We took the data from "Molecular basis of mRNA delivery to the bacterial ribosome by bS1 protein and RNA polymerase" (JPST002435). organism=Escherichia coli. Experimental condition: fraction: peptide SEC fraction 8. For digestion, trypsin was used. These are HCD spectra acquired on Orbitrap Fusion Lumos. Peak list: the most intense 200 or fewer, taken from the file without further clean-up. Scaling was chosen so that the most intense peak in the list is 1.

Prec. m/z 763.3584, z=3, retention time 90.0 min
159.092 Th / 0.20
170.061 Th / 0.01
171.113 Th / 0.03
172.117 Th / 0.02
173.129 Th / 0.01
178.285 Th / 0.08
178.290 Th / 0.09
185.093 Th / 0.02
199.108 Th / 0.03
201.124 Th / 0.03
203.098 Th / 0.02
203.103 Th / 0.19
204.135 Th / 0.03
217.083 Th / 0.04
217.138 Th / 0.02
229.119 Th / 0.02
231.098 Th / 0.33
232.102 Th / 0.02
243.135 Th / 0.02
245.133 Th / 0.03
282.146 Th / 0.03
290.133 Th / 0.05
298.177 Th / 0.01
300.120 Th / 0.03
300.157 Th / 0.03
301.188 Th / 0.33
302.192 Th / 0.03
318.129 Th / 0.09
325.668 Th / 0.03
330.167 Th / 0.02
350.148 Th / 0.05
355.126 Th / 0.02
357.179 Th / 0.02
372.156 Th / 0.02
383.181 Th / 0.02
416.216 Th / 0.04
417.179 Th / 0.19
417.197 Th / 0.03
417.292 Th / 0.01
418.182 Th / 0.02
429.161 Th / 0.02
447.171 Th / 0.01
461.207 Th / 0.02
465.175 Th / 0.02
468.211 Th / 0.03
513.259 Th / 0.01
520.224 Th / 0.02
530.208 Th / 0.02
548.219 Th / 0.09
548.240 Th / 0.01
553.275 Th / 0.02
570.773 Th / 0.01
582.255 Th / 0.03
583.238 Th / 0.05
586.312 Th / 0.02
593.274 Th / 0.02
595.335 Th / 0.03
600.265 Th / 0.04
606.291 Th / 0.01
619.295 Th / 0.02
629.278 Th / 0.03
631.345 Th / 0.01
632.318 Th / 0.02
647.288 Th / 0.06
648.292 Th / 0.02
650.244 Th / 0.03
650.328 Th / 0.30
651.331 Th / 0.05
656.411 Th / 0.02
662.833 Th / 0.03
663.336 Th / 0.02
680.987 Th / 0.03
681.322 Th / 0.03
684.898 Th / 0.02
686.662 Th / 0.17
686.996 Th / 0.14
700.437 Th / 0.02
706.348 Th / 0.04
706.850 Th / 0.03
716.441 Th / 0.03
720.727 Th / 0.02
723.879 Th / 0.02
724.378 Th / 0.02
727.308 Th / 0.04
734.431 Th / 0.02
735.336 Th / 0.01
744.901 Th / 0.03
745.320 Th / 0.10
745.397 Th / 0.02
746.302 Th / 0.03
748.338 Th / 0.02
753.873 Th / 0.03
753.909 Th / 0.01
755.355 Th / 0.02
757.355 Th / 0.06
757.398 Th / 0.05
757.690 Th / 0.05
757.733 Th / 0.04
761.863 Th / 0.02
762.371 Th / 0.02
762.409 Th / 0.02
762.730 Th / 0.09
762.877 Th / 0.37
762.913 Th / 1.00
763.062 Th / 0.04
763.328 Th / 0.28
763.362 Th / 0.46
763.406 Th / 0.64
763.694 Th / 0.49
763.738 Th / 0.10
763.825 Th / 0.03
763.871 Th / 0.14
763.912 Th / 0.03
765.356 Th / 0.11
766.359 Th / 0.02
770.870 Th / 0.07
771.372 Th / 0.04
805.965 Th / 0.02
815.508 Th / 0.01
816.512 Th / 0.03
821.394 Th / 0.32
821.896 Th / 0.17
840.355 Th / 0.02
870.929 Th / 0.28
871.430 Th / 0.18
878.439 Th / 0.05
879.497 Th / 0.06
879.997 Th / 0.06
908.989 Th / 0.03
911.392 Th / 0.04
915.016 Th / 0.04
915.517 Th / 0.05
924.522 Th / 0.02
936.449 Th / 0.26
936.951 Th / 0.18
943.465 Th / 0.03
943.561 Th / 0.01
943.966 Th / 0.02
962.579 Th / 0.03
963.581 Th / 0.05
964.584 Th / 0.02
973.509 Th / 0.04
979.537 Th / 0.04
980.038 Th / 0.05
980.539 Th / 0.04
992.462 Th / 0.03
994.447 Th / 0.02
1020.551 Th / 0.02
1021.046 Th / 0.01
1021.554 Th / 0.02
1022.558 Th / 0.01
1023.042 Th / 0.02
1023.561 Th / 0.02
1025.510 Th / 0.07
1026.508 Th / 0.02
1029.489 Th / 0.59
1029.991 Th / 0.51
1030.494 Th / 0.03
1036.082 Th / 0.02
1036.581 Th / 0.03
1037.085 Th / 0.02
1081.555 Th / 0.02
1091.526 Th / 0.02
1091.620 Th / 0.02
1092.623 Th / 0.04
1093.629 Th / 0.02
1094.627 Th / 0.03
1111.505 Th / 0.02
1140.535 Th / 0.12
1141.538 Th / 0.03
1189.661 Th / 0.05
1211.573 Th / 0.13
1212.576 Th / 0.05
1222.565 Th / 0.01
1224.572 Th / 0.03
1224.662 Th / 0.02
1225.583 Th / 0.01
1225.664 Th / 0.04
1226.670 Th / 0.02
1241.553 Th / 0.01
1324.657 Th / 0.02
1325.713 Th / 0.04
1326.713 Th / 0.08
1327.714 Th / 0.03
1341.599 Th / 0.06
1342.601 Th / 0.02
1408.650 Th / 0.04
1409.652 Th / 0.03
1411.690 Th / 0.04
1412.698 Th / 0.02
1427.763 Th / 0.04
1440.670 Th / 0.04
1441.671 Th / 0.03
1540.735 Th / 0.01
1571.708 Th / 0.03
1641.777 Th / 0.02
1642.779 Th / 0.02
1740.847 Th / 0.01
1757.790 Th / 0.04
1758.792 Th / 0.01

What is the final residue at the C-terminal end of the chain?
K (lysine).

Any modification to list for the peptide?
Modifications to report: none.

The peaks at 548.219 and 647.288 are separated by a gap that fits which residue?
Observed 99.069, residue mass 99.068, matched to valine (V).

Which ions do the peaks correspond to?
204.135: y2
301.188: y3
416.216: y4
553.275: y5
650.328: y6
325.668: y6²⁺
765.356: y7
383.181: y7²⁺
878.439: y8
1025.510: y9
513.259: y9²⁺
1140.535: y10
570.773: y10²⁺
1211.573: y11
606.291: y11²⁺
1324.657: y12
662.833: y12²⁺
1411.690: y13
706.348: y13²⁺
1540.735: y14
770.870: y14²⁺
1641.777: y15
821.394: y15²⁺
1740.847: y16
870.929: y16²⁺
936.449: y17²⁺
1029.489: y18²⁺
686.662: y18³⁺
231.098: b2
417.179: b3
548.219: b4
647.288: b5
748.338: b6
994.447: b17²⁺
632.318: y6-H2O
530.208: b4-H2O
629.278: b5-H2O
203.103: a2
520.224: a4
619.295: a5
757.355: p-H2O³⁺
763.362: p³⁺
173.129: int. VT-CO
201.124: int. VT
217.083: int. ES
229.119: int. LD
290.133: int. WM-CO
300.157: int. LAD
318.129: int. WM
330.167: int. VTE
350.148: int. DPH
417.197: int. WMV
429.161: int. EWM-H2O
447.171: int. EWM
461.207: int. MVTE
465.175: int. DPHD
159.092: imm(W)
232.102: b2+i
302.192: y3+i
418.182: b3+i
648.292: b5+i
651.331: y6+i
663.336: y12²⁺+i
686.996: y18³⁺+i
706.850: y13²⁺+i
757.690: p-H2O³⁺+i
763.694: p³⁺+i
766.359: y7+i
771.372: y14²⁺+i
821.896: y15²⁺+i
871.430: y16²⁺+i
936.951: y17²⁺+i
1026.508: y9+i
1029.991: y18²⁺+i
1030.494: y18²⁺+2i
1141.538: y10+i
1212.576: y11+i
1412.698: y13+i
1642.779: y15+i

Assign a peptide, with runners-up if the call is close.
  TEWMVTESLADFLDPHDPGK (very high, 99%)